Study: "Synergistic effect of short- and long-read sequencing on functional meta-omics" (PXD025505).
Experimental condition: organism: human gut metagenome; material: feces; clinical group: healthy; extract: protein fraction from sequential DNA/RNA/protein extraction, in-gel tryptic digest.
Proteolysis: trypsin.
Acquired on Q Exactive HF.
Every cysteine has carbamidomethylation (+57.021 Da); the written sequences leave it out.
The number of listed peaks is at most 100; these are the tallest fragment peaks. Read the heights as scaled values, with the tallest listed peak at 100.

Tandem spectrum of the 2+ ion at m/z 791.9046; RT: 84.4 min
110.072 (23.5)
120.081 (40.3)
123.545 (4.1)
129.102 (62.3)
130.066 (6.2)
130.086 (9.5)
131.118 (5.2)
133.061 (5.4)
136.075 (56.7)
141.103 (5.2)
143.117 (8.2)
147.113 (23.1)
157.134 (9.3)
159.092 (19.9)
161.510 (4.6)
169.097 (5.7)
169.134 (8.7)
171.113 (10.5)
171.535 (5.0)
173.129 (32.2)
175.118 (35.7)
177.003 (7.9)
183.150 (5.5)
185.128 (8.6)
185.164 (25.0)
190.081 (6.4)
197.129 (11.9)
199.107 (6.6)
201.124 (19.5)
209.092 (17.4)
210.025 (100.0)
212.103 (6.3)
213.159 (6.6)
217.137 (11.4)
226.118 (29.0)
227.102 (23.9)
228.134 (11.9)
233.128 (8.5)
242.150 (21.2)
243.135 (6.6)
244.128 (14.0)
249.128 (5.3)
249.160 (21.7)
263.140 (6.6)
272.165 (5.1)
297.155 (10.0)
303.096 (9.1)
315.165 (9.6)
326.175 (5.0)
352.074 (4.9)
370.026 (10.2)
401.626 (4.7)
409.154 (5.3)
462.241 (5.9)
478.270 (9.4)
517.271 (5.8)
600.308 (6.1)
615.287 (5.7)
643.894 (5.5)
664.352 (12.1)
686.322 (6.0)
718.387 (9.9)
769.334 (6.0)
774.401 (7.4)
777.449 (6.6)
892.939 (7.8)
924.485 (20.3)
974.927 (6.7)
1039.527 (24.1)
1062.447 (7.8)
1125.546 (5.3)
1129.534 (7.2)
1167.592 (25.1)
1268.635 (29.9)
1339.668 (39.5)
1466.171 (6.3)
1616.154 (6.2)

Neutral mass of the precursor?
The calculation (m/z − 1.00728) × 2 returns 1581.795 Da.

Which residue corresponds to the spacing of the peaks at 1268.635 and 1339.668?
The residue mass of alanine (A) is 71.037, which matches the gap of 71.033.

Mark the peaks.
y1: 175.12
y4: 478.27
y5: 664.35
y6: 777.45
y8: 1039.53
y9: 1167.59
y10: 1268.64
y11: 1339.67
b2: 244.13
b3: 315.17
b2-H2O: 226.12
b2-NH3: 227.10
b3-H2O: 297.16
imm(F): 120.08
imm(W): 159.09

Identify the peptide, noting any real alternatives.
DKATQDFLWGFVR (confident)

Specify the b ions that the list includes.
b2 and b3.

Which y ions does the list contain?
y1, y4, y5, y6, y8, y9, y10 and y11.

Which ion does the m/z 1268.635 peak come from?
Peak m/z 1268.635 -> y10: the last 10 residues (TQDFLWGFVR), charge 1+.